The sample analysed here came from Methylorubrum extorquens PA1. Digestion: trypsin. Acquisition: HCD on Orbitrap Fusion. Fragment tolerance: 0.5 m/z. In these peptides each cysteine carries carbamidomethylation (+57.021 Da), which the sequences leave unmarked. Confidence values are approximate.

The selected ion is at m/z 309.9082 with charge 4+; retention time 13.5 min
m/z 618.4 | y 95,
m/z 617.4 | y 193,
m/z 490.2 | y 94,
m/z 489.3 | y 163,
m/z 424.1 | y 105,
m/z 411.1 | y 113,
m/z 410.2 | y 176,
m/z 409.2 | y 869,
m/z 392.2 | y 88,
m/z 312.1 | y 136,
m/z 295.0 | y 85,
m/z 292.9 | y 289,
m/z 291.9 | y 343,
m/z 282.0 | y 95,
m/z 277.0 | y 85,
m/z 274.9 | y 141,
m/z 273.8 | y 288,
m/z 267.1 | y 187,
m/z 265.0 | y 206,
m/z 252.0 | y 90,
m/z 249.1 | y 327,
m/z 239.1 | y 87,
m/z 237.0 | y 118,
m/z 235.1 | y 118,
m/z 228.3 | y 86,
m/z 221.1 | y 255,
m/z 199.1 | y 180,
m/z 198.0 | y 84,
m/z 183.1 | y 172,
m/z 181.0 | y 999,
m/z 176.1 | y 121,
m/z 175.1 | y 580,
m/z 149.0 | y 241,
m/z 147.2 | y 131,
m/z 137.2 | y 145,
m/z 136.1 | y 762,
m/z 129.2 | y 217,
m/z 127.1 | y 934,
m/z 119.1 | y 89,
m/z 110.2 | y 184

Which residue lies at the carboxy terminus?
R (arginine).

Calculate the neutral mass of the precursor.
1235.604 Da = 4 × (m/z − 1.00728).

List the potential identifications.
IIYGDEHPHR
P(correct): 95%

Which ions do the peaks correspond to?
[(110.2, "immonium H"), (136.1, "immonium Y"), (175.1, "y1"), (199.1, "a2"), (273.8, "y4++"), (312.1, "y2"), (409.2, "y3"), (410.2, "y3 isotope"), (424.1, "y7++")]

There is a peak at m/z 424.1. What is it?
Peak at m/z 424.1, assigned y7++: the last 7 residues (GDEHPHR), charge 2+.

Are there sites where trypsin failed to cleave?
Count: 0.

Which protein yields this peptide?
Urea carboxylase-associated family protein (KEC54_13990, A0A2N9ARR7), residues 103 to 112 (not unique: other genes encoding it, 1).